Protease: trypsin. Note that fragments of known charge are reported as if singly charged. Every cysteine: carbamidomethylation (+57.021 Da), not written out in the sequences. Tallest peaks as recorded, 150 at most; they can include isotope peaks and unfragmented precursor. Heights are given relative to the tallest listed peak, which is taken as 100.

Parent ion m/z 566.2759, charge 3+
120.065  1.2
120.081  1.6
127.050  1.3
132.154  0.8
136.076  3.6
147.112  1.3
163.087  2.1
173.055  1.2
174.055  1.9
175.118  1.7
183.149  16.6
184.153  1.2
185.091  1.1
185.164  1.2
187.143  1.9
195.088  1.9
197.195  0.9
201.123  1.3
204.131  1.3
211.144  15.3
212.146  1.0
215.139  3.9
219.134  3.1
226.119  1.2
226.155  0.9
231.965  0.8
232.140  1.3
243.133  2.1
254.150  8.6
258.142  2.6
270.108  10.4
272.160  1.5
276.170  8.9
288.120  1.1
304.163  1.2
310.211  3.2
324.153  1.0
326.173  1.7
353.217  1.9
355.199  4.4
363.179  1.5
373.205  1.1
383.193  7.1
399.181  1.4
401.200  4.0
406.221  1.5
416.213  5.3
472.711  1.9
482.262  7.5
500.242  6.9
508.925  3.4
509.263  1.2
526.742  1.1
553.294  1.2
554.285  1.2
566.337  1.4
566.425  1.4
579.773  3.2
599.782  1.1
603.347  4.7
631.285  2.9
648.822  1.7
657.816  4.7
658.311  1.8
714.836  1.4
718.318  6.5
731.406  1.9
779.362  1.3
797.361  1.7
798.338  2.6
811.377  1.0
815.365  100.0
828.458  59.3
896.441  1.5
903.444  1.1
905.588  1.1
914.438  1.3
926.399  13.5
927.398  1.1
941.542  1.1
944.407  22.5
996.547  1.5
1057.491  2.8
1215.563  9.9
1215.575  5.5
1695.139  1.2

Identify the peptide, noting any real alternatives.
GDPLVGTIEPSMHMGR
How sure: 99%

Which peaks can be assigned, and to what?
815.365 = y7, 944.407 = y8, 183.149 = int(PL-CO), 211.144 = int(PL), 926.399 = y8-H2O, 270.108 = b3, 1215.563 = y11, 254.150 = int(GTI-H2O), 482.262 = b5, 383.193 = b4, 500.242 = y4, 718.318 = y6, 657.816 = y12^2, 355.199 = a4, 401.200 = int(GTIE), 215.139 = int(TI), 508.925 = y14^3, 579.773 = y10^2, 310.211 = int(PLV), 631.285 = y5, 1057.491 = y9, 798.338 = y7-NH3, 243.133 = int(IE), 187.143 = int(TI-CO), 472.711 = y8^2, 326.173 = int(DPL), 175.118 = y1, 797.361 = y7-H2O, 648.822 = y12-H2O^2, 363.179 = y3, 272.160 = int(GTI), 399.181 = y7-H2O^2, 232.140 = y2, 184.153 = int(PL-CO)+i, 509.263 = y14^3+i, 173.055 = b2, 927.398 = y8-H2O+i, 185.091 = int(PS), 212.146 = int(PL)+i